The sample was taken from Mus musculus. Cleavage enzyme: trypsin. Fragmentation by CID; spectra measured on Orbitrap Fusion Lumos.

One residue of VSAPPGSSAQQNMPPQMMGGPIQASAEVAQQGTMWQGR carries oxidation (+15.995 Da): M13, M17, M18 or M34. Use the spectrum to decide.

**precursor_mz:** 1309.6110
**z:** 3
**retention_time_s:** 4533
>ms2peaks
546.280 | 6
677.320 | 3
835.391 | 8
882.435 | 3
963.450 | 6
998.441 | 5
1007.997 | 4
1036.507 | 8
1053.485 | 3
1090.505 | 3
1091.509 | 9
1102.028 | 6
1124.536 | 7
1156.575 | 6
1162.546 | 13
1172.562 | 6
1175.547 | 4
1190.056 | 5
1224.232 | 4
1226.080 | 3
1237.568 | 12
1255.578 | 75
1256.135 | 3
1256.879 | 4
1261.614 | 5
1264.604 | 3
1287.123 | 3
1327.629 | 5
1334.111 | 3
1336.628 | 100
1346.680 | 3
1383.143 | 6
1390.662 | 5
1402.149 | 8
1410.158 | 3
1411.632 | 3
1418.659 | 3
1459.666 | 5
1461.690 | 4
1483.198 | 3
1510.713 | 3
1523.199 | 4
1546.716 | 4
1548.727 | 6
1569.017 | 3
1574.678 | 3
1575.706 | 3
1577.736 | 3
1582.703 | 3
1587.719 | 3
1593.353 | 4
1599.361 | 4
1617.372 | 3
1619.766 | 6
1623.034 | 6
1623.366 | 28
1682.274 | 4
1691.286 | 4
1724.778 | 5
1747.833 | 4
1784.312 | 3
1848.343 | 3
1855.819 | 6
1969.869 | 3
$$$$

What is seen for y21 2+ at 1102.028 and b17 at 1724.778 fits M17 and does not fit M18. There is a fit between y22 2+ at 1175.547, b13 at 1255.578 and y25 2+ at 1336.628 and M17, and none between y22 2+ at 1175.547, b13 at 1255.578 and y25 2+ at 1336.628 and M13. It is M17, and not M34, that fits y20 2+ at 1036.507, y9 at 1091.509 and y10 at 1162.546. Result: site M17, VSAPPGSSAQQNMPPQM(ox)MGGPIQASAEVAQQGTMWQGR.

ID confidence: 95%
Identified fragments:
y4 546.28
y5 677.32
y7 835.39
b10 882.44
y8 963.45
y19 2+ 1008.00
y20 2+ 1036.51
y9 1091.51
y21 2+ 1102.03
b12 1124.54
y10 1162.55
y22 2+ 1175.55
b13-H2O 1237.57
b13 1255.58
y11 1261.61
y25-H2O 2+ 1327.63
y25 2+ 1336.63
y12 1390.66
y26 2+ 1402.15
y13 1461.69
y28 2+ 1523.20
y14 1548.73
b16 1577.74
y15 1619.77
b17 1724.78
y16 1747.83
b18 1855.82
b20 1969.87